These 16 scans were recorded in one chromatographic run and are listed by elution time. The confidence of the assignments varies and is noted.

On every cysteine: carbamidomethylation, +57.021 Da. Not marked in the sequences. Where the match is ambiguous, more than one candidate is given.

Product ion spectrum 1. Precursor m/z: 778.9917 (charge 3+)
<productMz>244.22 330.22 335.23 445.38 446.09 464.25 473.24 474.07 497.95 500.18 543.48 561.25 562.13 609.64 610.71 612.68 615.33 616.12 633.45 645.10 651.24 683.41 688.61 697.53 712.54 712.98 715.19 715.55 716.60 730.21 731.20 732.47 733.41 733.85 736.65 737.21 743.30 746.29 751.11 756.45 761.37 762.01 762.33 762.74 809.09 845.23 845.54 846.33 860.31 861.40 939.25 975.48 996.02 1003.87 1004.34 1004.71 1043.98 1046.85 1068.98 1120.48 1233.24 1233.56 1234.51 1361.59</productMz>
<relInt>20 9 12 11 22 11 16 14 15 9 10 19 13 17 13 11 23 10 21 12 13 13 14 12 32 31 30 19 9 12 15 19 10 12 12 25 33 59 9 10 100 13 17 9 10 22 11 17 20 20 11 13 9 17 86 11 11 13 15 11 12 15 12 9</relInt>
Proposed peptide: AEKGNDDDEKDEEEEETQPK (0.99)
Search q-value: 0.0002
Order not shown by the fragments: A1-E2, T17-Q18, P19-K20
Assigned peaks:
y2: 244.22
y4: 473.24
b5: 500.18
b11++: 609.64
y15+++: 612.68
b6: 615.33
y18+++: 712.54
b7: 730.21
y6: 731.20
y12++: 746.29
b8: 845.23
y7: 860.31
y16++: 975.48
y17++: 1004.34
b18++: 1046.85
y10: 1233.56
y10 iso1: 1234.51
y11: 1361.59

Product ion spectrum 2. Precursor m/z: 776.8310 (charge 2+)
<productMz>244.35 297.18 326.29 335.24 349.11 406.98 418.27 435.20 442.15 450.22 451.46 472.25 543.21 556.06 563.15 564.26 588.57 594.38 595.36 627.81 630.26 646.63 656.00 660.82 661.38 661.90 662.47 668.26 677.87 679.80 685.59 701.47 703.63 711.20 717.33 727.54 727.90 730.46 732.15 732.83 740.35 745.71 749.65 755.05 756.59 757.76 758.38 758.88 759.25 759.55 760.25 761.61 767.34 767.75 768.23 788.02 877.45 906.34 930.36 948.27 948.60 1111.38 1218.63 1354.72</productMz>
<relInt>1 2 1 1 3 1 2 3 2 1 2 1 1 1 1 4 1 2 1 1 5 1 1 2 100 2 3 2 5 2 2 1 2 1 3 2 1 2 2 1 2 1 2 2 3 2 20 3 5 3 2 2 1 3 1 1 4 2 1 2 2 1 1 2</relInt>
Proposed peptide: VVNEYACSSAHCR (0.90)
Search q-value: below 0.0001
Order not shown by the fragments: N3-Y5, S9-R13
Assigned peaks:
y5: 630.26
y11++: 677.87
y6: 717.33
prec-H2O++: 767.75
y7: 877.45
y8: 948.60

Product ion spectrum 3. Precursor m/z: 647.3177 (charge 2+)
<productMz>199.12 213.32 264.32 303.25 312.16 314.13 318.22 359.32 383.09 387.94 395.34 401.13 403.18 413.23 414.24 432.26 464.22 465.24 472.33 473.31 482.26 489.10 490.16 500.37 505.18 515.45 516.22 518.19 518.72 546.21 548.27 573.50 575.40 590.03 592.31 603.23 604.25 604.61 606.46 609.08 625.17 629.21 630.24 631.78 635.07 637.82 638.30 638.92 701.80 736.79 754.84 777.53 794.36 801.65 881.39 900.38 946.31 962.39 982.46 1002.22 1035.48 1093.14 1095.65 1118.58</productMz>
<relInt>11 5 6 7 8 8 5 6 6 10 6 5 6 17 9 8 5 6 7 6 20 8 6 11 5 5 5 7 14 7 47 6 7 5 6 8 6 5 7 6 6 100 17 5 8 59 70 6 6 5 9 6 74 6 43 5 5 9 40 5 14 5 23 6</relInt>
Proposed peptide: VVLTSPNSDM[+15.9949]SK (0.90)
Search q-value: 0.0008
Order not shown by the fragments: P6-K12
Assigned peaks:
b2: 199.12
b3: 312.16
b4-H2O: 395.34
b4: 413.23
y8-H2O++: 432.26
a5: 472.33
b5-H2O: 482.26
b5: 500.37
y10++: 548.27
prec-H2O++: 638.30
y7: 794.36
y8: 881.39
y9: 982.46
y10: 1095.65

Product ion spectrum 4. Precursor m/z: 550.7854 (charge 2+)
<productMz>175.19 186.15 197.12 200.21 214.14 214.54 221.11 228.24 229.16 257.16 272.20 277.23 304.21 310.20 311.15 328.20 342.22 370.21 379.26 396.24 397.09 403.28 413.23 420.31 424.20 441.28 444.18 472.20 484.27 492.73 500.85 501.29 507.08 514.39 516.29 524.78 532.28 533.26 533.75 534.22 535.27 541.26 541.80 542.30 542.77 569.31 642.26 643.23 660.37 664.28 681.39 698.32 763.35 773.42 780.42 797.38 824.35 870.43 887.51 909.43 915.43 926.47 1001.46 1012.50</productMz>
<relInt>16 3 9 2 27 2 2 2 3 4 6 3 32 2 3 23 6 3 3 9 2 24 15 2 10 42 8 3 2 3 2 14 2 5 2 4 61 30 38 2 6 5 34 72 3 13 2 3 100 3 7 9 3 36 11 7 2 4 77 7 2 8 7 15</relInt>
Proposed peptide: VNNLQEVER (0.99)
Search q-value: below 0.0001
Order not shown by the fragments: none
Assigned peaks:
y1: 175.19
a2: 186.15
b2-NH3: 197.12
b2: 214.14
y2: 304.21
b3-H2O: 310.20
b3-NH3: 311.15
b3: 328.20
y3: 403.28
a4: 413.23
b4-NH3: 424.20
b4: 441.28
y8++: 501.29
y4-H2O: 514.39
y4: 532.28
prec-H2O++: 541.80
b5: 569.31
y5-H2O: 642.26
y5: 660.37
b6-NH3: 681.39
b6: 698.32
y6: 773.42
b7-NH3: 780.42
b7: 797.38
y7-NH3: 870.43
y7: 887.51
b8-NH3: 909.43
b8: 926.47
y8: 1001.46

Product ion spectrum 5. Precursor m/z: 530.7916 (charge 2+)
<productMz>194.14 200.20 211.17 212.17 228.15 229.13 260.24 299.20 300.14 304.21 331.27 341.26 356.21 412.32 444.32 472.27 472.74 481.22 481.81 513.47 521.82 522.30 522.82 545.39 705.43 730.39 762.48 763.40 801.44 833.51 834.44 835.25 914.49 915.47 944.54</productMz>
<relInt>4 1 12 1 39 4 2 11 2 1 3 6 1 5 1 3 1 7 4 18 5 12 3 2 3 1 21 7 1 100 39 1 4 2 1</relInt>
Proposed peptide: VQAGCTLALK (0.99)
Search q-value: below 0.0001
Order not shown by the fragments: none
Assigned peaks:
a2: 200.20
b2-NH3: 211.17
b2: 228.15
y2: 260.24
b3: 299.20
y3: 331.27
b4: 356.21
y4: 444.32
y9-H2O++: 472.27
y9++: 481.22
prec-H2O++: 521.82
y5: 545.39
y6: 705.43
b7: 730.39
y7: 762.48
y7 iso1: 763.40
b8: 801.44
y8: 833.51
y8 iso1: 834.44
b9: 914.49
b9 iso1: 915.47

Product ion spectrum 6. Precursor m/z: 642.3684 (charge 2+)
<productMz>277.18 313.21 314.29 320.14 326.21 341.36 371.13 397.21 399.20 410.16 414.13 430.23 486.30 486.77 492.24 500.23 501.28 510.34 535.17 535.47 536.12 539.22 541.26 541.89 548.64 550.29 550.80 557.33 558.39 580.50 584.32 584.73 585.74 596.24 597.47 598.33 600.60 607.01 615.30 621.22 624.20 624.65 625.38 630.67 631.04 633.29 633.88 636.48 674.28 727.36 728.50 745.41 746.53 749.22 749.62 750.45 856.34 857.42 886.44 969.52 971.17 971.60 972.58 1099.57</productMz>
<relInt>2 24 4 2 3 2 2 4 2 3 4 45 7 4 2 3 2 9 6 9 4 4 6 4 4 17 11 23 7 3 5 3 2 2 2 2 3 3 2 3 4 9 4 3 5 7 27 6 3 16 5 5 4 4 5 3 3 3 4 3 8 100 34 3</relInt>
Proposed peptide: ALQPEPLPPPPK (0.99)
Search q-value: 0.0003
Order not shown by the fragments: A1-L2, P10-K12
Assigned peaks:
b3: 313.21
y3: 341.36
b4: 410.16
y5: 535.47
b5: 539.22
y10++: 550.29
b6: 636.48
y7: 745.41
b7: 749.62
b7 iso1: 750.45
y9: 971.60
y9 iso1: 972.58
y10: 1099.57

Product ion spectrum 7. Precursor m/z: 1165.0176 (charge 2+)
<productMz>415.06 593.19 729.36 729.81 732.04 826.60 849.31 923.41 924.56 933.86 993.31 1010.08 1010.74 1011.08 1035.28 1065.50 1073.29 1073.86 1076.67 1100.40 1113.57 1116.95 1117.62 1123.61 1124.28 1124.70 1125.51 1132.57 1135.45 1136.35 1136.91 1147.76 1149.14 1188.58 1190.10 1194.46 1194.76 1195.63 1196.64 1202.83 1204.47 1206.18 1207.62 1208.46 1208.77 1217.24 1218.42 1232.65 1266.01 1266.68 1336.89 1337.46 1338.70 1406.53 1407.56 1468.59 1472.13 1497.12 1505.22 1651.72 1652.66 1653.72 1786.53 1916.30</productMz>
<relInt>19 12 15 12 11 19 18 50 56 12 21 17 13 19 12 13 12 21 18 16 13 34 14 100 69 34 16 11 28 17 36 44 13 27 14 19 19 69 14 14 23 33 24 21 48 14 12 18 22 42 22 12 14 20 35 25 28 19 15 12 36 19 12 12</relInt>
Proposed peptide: SDVSDSSPAM[+15.9949]AAAPSPPPSM[+15.9949]PAAR (0.50) or SDVSDSSPAM[+15.9949]AAAP[+15.9949]SPPPSMPAAR (0.35)
Positional isomers that this scan does not fully resolve.
Assigned peaks under the best match:
y17++: 826.60
b10: 993.31
y11: 1123.61
b12: 1135.45
b12 iso1: 1136.35
b13-H2O: 1188.58
y12: 1194.76
y14: 1336.89
y17: 1651.72

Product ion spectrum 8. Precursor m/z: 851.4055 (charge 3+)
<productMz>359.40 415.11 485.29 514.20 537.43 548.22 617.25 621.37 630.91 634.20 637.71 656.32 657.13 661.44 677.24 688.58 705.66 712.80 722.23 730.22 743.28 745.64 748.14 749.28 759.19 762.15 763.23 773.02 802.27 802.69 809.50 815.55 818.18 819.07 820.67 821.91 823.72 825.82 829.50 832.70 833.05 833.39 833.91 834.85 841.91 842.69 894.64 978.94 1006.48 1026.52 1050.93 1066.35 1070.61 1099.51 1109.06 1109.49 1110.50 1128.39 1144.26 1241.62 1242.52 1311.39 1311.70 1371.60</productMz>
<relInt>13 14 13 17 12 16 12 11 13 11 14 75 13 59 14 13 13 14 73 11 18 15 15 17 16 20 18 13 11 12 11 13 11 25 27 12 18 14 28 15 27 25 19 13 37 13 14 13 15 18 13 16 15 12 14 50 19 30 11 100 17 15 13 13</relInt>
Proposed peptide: ETYNAEHAVIIPGSGTYGM[+15.9949]EAVAR (0.85)
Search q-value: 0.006
Order not shown by the fragments: E1-A8, V9-I10, P12-S14, G15-Y17, G18-R24
Assigned peaks:
b11++: 621.37
y13++: 656.32
y14++: 712.80
y7: 749.28
y16++: 819.07
y10: 1070.61
b10: 1128.39
b11: 1241.62
b11 iso1: 1242.52
y13: 1311.39

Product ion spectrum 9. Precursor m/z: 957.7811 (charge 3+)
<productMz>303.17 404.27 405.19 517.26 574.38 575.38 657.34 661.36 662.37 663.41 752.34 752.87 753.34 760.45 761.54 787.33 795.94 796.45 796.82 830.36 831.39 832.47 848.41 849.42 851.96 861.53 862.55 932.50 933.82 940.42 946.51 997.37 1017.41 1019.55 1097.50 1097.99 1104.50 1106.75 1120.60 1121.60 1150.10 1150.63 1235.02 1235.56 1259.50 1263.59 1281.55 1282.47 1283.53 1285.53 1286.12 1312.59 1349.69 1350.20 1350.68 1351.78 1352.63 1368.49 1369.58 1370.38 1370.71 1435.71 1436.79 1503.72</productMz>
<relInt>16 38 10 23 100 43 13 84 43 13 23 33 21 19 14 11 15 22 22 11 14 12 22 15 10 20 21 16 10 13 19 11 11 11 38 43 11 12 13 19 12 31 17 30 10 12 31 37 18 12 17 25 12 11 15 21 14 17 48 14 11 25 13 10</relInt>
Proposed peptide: VCDTATSLCTTASPGASATSATVSGLTAGR (0.99)
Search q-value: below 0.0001
Order not shown by the fragments: V1-L8, C9-A12, P14-G15, A16-A18, A28-R30
Assigned peaks:
y3: 303.17
y4: 404.27
y4 iso1: 405.19
y5: 517.26
y6: 574.38
y6 iso1: 575.38
y7: 661.36
y7 iso1: 662.37
y17++: 752.34
y8: 760.45
y18++: 795.94
b8-H2O: 830.36
y19++ or b8-NH3: 831.39
b8: 848.41
b8 iso1: 849.42
y9: 861.53
y10: 932.50
y11: 1019.55
y12: 1120.60
b12-H2O: 1263.59
b12: 1281.55
y15: 1349.69
b13-H2O: 1350.68
b13: 1368.49
y17: 1503.72

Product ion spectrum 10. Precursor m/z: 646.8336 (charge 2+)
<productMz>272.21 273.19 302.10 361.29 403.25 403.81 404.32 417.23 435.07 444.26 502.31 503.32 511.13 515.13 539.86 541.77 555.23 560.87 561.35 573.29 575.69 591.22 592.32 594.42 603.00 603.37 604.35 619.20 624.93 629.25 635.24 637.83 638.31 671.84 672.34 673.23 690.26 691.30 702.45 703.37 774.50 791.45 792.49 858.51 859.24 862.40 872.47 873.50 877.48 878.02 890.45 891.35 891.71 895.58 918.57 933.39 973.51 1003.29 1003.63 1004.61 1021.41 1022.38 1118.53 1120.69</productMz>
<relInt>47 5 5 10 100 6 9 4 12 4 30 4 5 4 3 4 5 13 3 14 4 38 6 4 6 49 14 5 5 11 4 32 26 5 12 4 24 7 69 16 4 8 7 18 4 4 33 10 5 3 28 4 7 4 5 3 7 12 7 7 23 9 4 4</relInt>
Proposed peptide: ATFDGVVTVMPR (0.99)
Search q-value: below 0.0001
Order not shown by the fragments: A1-T2, G5-V6
Assigned peaks:
y2: 272.21
b3-H2O: 302.10
y3: 403.25
b4-H2O: 417.23
b4: 435.07
y4: 502.31
y4 iso1: 503.32
y10++: 560.87
b6-H2O: 573.29
b6: 591.22
b6 iso1: 592.32
y5: 603.37
y5 iso1: 604.35
prec-H2O++: 637.83
b7-H2O: 672.34
b7-H2O iso1: 673.23
b7: 690.26
b7 iso1: 691.30
y6: 702.45
y6 iso1: 703.37
b8: 791.45
y8: 858.51
b9-H2O: 872.47
b9-H2O iso1: 873.50
b9: 890.45
b9 iso1: 891.35
y9: 973.51
b10-H2O: 1003.63
b10: 1021.41
b10 iso1: 1022.38
b11: 1118.53
y10: 1120.69

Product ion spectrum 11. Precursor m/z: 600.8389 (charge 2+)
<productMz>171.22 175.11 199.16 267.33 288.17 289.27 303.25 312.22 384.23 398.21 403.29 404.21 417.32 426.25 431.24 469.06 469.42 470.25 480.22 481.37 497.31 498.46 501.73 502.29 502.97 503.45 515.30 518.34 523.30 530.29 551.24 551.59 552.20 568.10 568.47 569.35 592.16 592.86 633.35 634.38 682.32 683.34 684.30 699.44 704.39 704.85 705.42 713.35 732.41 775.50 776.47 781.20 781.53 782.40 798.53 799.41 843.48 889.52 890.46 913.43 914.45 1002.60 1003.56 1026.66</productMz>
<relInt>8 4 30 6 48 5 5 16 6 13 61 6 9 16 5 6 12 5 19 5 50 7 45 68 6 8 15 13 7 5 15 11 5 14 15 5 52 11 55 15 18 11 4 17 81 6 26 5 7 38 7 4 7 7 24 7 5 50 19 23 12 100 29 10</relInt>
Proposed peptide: VVLNAAMVDLR (0.99)
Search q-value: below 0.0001
Order not shown by the fragments: none
Assigned peaks:
a2: 171.22
y1: 175.11
b2: 199.16
y2: 288.17
b3: 312.22
a4: 398.21
y3: 403.29
y3 iso1: 404.21
b4: 426.25
b5-NH3: 480.22
b5-NH3 iso1: 481.37
b5: 497.31
b5 iso1: 498.46
y9++: 501.73
y4: 502.29
y10++: 551.59
b6: 568.47
b6 iso1: 569.35
prec-H2O++: 592.16
y5: 633.35
y5 iso1: 634.38
b7-NH3: 682.32
b7: 699.44
y6: 704.39
y7: 775.50
y7 iso1: 776.47
b8-NH3: 781.53
b8: 798.53
b8 iso1: 799.41
y8: 889.52
y8 iso1: 890.46
b9: 913.43
b9 iso1: 914.45
y9: 1002.60
y9 iso1: 1003.56
b10: 1026.66

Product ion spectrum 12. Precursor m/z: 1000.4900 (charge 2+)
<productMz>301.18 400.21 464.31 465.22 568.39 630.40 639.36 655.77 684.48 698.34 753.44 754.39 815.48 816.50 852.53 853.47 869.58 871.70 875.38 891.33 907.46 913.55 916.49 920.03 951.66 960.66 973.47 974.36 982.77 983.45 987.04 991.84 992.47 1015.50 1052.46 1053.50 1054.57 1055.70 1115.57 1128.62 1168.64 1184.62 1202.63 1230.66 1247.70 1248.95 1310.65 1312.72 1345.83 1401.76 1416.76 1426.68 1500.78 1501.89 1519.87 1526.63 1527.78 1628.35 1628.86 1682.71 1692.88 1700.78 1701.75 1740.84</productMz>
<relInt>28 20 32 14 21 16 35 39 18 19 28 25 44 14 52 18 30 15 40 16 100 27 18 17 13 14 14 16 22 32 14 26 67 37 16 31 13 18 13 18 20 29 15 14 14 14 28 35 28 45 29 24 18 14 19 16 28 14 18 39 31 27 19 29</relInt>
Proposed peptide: TGTLTTNQMTVVSMAYPGK (0.90)
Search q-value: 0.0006
Order not shown by the fragments: T1-T3, L4-T5, T6-M9, S13-A15, P17-K19
Assigned peaks:
y3: 301.18
y4: 464.31
y7: 753.44
y8: 852.53
y8 iso1: 853.47
y9: 951.66
prec-H2O++: 991.84
prec-NH3++: 992.47
y10: 1052.46
b12-NH3: 1230.66
b12: 1247.70
y14: 1526.63
y16: 1740.84

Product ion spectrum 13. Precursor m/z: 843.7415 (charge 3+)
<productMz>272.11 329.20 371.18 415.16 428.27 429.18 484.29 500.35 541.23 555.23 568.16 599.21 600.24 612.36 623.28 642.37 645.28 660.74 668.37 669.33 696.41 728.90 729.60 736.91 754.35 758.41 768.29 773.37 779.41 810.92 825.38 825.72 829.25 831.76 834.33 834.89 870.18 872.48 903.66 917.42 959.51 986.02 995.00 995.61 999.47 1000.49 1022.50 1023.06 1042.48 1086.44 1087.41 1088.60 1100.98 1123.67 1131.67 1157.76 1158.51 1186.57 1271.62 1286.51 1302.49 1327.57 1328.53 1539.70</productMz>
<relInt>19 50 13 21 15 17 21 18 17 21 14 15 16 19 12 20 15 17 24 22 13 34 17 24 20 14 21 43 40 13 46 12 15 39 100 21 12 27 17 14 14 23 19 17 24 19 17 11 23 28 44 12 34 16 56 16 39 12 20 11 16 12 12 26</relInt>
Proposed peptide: QLPEVENGQDQSGSTSVMTLVGPR (0.90)
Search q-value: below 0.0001
Order not shown by the fragments: Q1-E6, N7-G8, D10-T15, P23-R24
Assigned peaks:
y2: 272.11
y3: 329.20
y4: 428.27
y5: 541.23
y6: 642.37
a6: 668.37
b6: 696.41
y15++: 768.29
y7: 773.37
b16++: 829.25
y16++: 831.76
y8: 872.48
y18++: 917.42
y9: 959.51
b19-H2O++: 986.02
b19++: 995.00
b9: 995.61
y10-H2O or b20-H2O++: 1042.48
b21++: 1100.98

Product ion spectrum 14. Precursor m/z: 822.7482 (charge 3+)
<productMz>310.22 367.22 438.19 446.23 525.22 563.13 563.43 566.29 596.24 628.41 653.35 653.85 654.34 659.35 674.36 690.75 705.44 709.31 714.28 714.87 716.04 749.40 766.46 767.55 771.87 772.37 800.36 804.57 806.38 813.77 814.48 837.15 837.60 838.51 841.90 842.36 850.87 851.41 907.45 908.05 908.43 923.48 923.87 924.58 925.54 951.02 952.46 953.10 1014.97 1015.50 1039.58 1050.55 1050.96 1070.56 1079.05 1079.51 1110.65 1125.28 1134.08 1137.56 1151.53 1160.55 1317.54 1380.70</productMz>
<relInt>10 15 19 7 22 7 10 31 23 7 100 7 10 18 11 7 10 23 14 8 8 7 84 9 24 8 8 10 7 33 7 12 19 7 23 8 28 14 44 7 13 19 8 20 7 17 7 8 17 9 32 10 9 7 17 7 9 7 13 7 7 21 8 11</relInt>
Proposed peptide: AQLTSALKLEDDAADSAISQAGYK (0.99)
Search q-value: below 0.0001
Order not shown by the fragments: A1-Q2, L3-A13
Assigned peaks:
y2: 310.22
y3: 367.22
y4: 438.19
y5: 566.29
y6: 653.35
b14-H2O++: 705.44
b14++: 714.28
y7-NH3: 749.40
y7: 766.46
y7 iso1: 767.55
b15++: 771.87
b16-H2O++: 806.38
y8: 837.60
y8 iso1: 838.51
b17++: 850.87
b18++: 907.45
y9: 924.58
y9 iso1: 925.54
b19++: 951.02
b20++: 1014.97
y10: 1039.58
b21++: 1050.55
b22++: 1079.05
y11: 1110.65
y22-H2O++: 1125.28
y22++: 1134.08
b23-H2O++: 1151.53
b23++: 1160.55

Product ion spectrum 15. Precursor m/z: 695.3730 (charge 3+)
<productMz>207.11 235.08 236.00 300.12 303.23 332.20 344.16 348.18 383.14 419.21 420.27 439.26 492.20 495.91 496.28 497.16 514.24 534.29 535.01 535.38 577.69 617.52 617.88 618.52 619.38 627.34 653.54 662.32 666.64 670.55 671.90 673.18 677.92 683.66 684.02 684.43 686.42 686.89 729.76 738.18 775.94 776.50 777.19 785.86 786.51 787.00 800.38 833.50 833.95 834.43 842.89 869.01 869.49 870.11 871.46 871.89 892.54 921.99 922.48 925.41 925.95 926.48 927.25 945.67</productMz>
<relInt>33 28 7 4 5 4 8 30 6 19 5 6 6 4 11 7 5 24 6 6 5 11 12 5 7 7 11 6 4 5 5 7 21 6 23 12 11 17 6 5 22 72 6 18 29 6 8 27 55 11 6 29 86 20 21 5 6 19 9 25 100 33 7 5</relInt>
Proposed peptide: SFLADPANDYLPGPLPLKR (0.90)
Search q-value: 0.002
Order not shown by the fragments: S1-F2, P6-Y10, L11-L15, P16-L17, K18-R19
Assigned peaks:
a2: 207.11
b2: 235.08
y2: 303.23
b3: 348.18
b4: 419.21
b4 iso1: 420.27
y9++: 495.91
b5: 534.29
y17+++: 617.52
b7-H2O: 684.43
y14++: 775.94
b15++: 786.51
y15++: 833.50
y16++: 869.01
y17++: 925.95

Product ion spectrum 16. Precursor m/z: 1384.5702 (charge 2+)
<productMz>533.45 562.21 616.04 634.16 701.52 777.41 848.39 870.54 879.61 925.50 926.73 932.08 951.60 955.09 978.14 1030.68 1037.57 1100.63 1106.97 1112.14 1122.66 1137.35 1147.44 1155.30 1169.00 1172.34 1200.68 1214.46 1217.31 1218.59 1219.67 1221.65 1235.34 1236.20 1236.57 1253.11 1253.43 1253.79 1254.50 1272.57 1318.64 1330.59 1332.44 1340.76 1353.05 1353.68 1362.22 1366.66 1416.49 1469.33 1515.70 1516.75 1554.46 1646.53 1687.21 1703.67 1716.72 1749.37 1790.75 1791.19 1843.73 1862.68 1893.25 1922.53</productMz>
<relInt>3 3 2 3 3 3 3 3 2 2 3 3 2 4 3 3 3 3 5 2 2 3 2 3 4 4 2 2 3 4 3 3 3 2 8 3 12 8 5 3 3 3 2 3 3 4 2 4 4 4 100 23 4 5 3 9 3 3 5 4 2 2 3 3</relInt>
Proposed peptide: AM[+15.9949]VDACNEASGMPGFNYACDFVTPK (0.90)
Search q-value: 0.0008
Order not shown by the fragments: A1-A9, G11-M12, P13-F15, Y17-K25
Assigned peaks:
y7-H2O: 848.39
b9: 978.14
y9: 1100.63
y10: 1214.46
b12-H2O: 1235.34
b12-H2O iso1: 1236.20
b12-NH3: 1236.57
b12: 1253.43
b13-H2O: 1332.44
y13: 1515.70
y13 iso1: 1516.75
b15: 1554.46
y15: 1703.67
y16: 1790.75
y17-H2O: 1843.73

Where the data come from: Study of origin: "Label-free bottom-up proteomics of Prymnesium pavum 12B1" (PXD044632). In terms of species, the sample is from Prymnesium parvum. Lyophilized cells lysed in urea/SDS buffer, sonicated, reduced (DTT), alkylated (IAA), trypsin digested; nanoLC C18 (150 mm) 183-min gradient, Orbitrap Fusion positive mode, data-dependent HCD with ion-trap MS2. Recorded for this sample: strain: 12B1; material: lyophilized cell pellet; extract: tryptic peptides (urea/SDS lysate). The protease here was trypsin. MS/MS on Orbitrap Fusion, fragmentation by CID. Fragment m/z values are accurate only to about 0.5.